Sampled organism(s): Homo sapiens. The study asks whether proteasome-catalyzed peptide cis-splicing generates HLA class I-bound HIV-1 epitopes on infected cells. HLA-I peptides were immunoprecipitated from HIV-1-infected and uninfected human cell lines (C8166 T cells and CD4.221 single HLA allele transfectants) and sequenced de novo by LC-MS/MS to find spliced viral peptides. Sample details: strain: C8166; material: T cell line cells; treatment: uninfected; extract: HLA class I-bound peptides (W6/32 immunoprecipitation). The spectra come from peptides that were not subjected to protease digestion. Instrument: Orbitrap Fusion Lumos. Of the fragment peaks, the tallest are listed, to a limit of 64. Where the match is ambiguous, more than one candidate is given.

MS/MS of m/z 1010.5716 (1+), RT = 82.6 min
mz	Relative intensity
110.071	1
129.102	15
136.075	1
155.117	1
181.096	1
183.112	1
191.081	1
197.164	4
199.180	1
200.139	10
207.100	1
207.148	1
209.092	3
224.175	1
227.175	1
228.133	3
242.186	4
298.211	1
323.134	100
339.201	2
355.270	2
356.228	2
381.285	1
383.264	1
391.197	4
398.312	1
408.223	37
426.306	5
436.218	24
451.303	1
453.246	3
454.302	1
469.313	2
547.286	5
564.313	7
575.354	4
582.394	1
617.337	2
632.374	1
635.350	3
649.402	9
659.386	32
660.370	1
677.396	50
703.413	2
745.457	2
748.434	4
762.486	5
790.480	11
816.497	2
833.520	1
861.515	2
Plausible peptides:
1. [Gln->pyro-Glu]-QPNLKLLAM	99%
Modified residues: cyclisation to pyroglutamate on the N-terminus | Elemental formula: C46H79N11O12S | Calculated mass: 1009.5630 Da | Precursor error: +1.3 ppm | Matched intensity: 84% | Bond coverage: 7 of 8 | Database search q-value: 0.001 | Source protein: Crooked neck-like protein 1 (CRNKL1, Q9BZJ0) | Residues: 813-821 | Organism: Homo sapiens
Peak annotations: 323.134 -> b3 | 677.396 -> b6 | 408.223 -> a4 | 659.386 -> b6-H2O | 436.218 -> b4 | 790.480 -> b7 | 200.139 -> NL-CO internal | 649.402 -> a6 | 564.313 -> b5 | 547.286 -> b5-NH3 | 426.306 -> KLLA internal | 762.486 -> a7 | 575.354 -> y5 | 242.186 -> LK internal | 209.092 -> b2 | 228.133 -> NL internal | 355.270 -> LKL internal | 469.313 -> NLKL internal | 861.515 -> b8 | 356.228 -> NLK internal | 227.175 -> LL internal | 833.520 -> a8 | 298.211 -> LLA internal | 199.180 -> LL-CO internal | 660.370 -> b6-NH3 | 181.096 -> a2